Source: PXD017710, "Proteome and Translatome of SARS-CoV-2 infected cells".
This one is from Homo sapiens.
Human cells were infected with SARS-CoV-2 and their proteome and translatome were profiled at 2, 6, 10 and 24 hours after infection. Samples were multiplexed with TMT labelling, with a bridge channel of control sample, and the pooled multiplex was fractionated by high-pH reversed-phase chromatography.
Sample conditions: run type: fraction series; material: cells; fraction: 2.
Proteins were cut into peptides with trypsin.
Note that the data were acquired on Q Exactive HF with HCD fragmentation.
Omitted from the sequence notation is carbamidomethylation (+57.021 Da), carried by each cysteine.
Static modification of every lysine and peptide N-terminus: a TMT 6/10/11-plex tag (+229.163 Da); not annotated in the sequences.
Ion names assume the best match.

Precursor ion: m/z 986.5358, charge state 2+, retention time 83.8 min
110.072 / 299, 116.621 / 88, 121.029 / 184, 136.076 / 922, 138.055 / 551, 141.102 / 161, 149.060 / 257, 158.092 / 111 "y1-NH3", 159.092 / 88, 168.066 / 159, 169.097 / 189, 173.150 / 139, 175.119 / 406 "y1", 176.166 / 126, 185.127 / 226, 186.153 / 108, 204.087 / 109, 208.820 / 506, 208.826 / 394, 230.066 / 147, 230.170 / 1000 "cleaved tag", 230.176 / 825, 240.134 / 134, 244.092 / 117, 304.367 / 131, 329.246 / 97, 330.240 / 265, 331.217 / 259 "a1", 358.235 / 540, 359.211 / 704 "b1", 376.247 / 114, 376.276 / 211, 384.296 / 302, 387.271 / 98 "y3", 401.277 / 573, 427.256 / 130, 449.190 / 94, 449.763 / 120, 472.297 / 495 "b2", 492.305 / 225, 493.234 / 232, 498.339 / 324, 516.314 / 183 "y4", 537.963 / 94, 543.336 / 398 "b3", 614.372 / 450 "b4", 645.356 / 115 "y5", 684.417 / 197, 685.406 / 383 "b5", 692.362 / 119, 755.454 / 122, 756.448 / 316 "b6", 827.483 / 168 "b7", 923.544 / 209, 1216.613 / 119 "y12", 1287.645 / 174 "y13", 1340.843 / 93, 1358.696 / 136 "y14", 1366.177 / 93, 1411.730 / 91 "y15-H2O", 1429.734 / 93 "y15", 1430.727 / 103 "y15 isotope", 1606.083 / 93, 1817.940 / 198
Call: ELAAAAAAGGVSEEELVR (confidence 99%)
Elemental formula: C81[13C]4H143N22[15N]O30; Monoisotopic mass: 1971.0476 Da; Error: +4.8 ppm; Bonds covered: 11 of 17; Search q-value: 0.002; Precursor neutral mass: 1971.057 Da